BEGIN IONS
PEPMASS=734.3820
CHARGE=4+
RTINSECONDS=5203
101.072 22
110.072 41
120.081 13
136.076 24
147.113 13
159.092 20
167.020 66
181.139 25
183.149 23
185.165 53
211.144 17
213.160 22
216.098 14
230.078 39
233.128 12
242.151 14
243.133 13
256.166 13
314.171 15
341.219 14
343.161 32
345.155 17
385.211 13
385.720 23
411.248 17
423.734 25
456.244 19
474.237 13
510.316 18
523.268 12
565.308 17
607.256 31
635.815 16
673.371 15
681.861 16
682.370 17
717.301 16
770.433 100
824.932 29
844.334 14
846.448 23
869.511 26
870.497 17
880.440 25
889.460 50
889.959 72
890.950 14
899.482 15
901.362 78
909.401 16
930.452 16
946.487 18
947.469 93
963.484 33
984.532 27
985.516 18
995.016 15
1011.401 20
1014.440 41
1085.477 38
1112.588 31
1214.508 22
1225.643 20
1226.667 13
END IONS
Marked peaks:
181.139: y(1)
411.248: y(3)
510.316: y(4)
770.433: y(6)
385.720: y(6)^2+
984.532: y(8)
1112.588: y(9)
824.932: y(14)^2+
889.460: y(15)^2+
213.160: b(2)
341.219: b(3)
947.469: b(10)
474.237: b(10)^2+
880.440: y(15)-H2O^2+
985.516: y(17)-H2O^2+
930.452: b(10)-NH3
185.165: a(2)
183.149: int(PL-CO)
211.144: int(PL)
242.151: int(IQ)
243.133: int(LE)
343.161: int(QDV)
456.244: int(LQDV)
101.072: imm Q
110.072: imm H
136.076: imm Y
889.959: y(15)^2+ isotope
Shortlist:
1. VIQPHGGGSNPLEGTQHLQDVPYVMVR(+6.02) - near certain
Modified residues: a heavy SILAC label on R27
Molecular formula: C122[13C]6H202N38O39S
Calculated mass: 2933.4913 Da
Precursor mass error: +2.6 ppm
Cleavages seen: 11 of 26
Protein: Desmoglein-2 (DSG2, Q14126)
Location: 991-1017
Taxon: Homo sapiens

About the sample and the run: The biological material was derived from Homo sapiens. Sample details: strain: SNU-1; material: cells; health: stomach cancer; fraction: fraction 7. Proteolytic enzyme: trypsin. Precursors were fragmented using HCD; instrument: Q Exactive.